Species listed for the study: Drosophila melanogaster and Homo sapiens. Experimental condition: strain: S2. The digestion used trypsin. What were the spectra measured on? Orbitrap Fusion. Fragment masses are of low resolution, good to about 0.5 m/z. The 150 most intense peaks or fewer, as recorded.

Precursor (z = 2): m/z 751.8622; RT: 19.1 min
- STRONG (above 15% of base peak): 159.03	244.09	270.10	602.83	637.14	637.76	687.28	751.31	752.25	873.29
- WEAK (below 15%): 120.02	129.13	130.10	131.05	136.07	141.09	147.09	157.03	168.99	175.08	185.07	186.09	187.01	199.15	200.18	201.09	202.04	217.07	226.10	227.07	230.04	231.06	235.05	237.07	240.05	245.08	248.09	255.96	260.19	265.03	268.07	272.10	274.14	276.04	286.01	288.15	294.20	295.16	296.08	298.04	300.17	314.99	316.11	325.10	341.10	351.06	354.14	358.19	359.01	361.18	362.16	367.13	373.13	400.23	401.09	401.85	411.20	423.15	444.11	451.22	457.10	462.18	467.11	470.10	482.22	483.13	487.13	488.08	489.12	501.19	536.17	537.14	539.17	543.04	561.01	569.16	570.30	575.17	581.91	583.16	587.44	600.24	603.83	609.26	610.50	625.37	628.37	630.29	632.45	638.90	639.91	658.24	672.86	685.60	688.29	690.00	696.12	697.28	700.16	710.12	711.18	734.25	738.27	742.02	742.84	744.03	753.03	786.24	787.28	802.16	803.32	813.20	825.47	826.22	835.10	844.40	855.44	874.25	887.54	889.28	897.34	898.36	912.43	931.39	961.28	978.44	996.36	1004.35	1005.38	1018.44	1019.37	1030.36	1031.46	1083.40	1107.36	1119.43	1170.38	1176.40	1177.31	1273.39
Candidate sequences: {"SAAPGDMSVSLENPK": 0.99}
Mass error: +1.1 ppm; Protein: Zinc finger protein swm (swm, Q9VIV2); Species: Drosophila melanogaster; Neutral mass: 1501.710 Da; Residues the ladder does not order: S1-A2
Fragment ions: [(131.05, "a2"), (141.09, "b2-H2O"), (147.09, "y1"), (159.03, "b2"), (226.10, "y2-H2O"), (230.04, "b3"), (244.09, "y2"), (341.10, "y3-NH3"), (358.19, "y3"), (487.13, "y4"), (600.24, "y5"), (630.29, "b7"), (637.14, "y12²⁺"), (672.86, "y13²⁺"), (687.28, "y6"), (688.29, "y6 M+1"), (742.84, "precursor-H2O²⁺"), (786.24, "y7"), (787.28, "y7 M+1"), (873.29, "y8"), (874.25, "y8 M+1"), (1004.35, "y9"), (1005.38, "y9 M+1"), (1119.43, "y10"), (1176.40, "y11"), (1177.31, "y11 M+1"), (1273.39, "y12")]